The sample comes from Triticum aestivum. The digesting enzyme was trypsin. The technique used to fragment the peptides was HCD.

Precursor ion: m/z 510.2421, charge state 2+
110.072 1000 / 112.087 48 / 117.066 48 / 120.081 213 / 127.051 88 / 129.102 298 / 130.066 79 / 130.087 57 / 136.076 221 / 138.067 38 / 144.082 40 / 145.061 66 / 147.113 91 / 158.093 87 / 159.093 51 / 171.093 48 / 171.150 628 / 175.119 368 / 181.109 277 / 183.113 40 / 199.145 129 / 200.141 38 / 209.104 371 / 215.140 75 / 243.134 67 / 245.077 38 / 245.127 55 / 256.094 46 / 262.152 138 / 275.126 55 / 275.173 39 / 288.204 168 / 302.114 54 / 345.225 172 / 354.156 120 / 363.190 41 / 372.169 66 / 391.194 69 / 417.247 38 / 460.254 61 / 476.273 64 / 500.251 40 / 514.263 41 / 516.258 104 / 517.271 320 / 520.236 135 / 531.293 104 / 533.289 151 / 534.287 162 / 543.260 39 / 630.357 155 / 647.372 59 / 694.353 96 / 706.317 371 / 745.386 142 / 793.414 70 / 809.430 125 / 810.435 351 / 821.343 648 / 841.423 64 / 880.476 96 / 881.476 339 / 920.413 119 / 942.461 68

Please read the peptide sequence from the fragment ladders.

Precursor (2+) at m/z 510.2421: neutral mass 1018.470 Da.

From a start of water plus a proton (19.018), the y ions read from the C-terminal end:
y1 175.119: +156.101 = R
y2 262.152: +87.033 = S
y3 391.194: +129.042 = E
y4 520.236: +129.042 = E
y5 706.317: +186.081 = W
y6 821.343: +115.026 = D
y7 920.413: +99.070 = V
Step from the last y ion to MH+: 99.06 = V

b fragments, read from the N-terminus, starting with one proton (1.007):
b2 199.145: +198.138 = perhaps V + V
b4 500.251: +301.106 = tentatively D + W, order unknown

Answer: the peptide is VVDWEESR, with calculated mass 1018.472 Da.

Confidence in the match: 99%
Ion assignments:
- y6, 821.343
- a2, 171.150
- y5, 706.317
- y1, 175.119
- y2, 262.152
- y4, 520.236
- b2, 199.145
- y7, 920.413
- y1-NH3, 158.093
- y3, 391.194
- y2-NH3, 245.127
- W immonium, 159.093
- R-NH3 immonium, 112.087
- b4, 500.251